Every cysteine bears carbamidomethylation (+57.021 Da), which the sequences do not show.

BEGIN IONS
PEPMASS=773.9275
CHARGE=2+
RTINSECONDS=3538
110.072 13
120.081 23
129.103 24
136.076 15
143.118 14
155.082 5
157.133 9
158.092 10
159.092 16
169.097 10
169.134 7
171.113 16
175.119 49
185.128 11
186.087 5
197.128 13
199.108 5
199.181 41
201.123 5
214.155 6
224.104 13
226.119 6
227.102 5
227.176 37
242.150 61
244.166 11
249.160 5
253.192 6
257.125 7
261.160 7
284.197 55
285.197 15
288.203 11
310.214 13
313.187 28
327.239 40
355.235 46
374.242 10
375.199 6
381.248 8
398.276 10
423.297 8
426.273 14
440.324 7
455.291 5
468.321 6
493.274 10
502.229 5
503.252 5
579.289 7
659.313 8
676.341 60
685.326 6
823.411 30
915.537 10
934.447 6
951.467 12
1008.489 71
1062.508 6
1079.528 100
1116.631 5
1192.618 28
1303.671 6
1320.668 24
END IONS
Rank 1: LLGAIAGQFPGFAER [high, 99%]
Chemical formula: C72H111N19O19 | Bonds covered: 11 of 14 | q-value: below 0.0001 | Measured neutral mass: 1545.840 Da | Order taken from the database: G11-F12, A13-E14
Matched peaks: y1 = 175.119; y3 = 375.199; y5 = 579.289; y6 = 676.341; y7 = 823.411; y8 = 951.467; y9 = 1008.489; y10 = 1079.528; y11 = 1192.618; y13 = 1320.668; b2 = 227.176; b3 = 284.197; b4 = 355.235; b5 = 468.321; y1-NH3 = 158.092; y6-NH3 = 659.313; y8-NH3 = 934.447; y10-NH3 = 1062.508; a2 = 199.181; a4 = 327.239; a5 = 440.324; int LG-CO = 143.118; int PG = 155.082; int AI-CO = 157.133; int LG = 171.113; int AI = 185.128; int GQ = 186.087; int LGA = 242.150; int AGQ = 257.125; int GAIA = 313.187; int PGFAE = 502.229; Imm-F = 120.081

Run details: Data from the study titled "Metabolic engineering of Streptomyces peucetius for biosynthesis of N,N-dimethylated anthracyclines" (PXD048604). Origin (species): Streptomyces peucetius subsp. caesius. Enzymatic digestion was performed using trypsin. The spectra come from Q Exactive HF, and fragmentation was by HCD.